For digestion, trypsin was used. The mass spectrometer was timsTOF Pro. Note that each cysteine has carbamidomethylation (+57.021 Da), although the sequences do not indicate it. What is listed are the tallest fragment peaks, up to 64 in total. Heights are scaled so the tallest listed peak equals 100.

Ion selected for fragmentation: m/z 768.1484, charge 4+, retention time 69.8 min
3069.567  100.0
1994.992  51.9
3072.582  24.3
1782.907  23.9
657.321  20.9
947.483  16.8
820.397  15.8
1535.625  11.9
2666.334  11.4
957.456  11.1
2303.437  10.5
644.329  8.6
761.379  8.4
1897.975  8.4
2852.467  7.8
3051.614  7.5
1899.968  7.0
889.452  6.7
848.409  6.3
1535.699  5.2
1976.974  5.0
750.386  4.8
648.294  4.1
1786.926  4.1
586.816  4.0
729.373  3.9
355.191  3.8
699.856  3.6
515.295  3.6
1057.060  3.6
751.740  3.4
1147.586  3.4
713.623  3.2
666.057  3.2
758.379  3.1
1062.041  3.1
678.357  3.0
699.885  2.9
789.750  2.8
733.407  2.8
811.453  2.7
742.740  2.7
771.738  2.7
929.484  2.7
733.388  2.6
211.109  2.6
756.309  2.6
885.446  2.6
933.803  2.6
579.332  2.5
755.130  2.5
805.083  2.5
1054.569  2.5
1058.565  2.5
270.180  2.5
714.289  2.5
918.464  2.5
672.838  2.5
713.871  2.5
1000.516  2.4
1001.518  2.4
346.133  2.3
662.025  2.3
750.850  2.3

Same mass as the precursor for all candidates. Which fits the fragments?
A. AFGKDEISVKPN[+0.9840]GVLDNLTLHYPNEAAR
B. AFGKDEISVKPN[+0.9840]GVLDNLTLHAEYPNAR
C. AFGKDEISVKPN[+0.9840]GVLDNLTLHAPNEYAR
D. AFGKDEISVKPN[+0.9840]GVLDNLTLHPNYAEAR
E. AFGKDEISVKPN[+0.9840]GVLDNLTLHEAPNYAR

Answer A: AFGKDEISVKPN[+0.9840]GVLDNLTLHYPNEAAR.

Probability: 99%
Annotation: [(657.321, "y6"), (820.397, "y7 +Y"), (957.456, "y8 +H"), (699.856, "y12++"), (1782.907, "y16"), (1994.992, "y18 +PN[+0.9840]"), (1062.041, "y19++ +K"), (2666.334, "y24"), (889.452, "y24+++"), (750.386, "y27++++ +FGK"), (648.294, "b6"), (761.379, "b7 +I"), (848.409, "b8 +S"), (947.483, "b9 +V"), (586.816, "b11++ +KP"), (644.329, "b12++ +N[+0.9840]"), (672.838, "b13++ +G"), (1000.516, "b19++"), (1057.060, "b20++ +L"), (805.083, "b22+++ +HY"), (918.464, "b25+++ +PNE"), (1976.974, "y18-H2O"), (929.484, "b9-H2O"), (1058.565, "b10-NH3"), (713.871, "b14-NH3++"), (733.388, "a7"), (3069.567, "precursor"), (270.180, "int(GVL)")]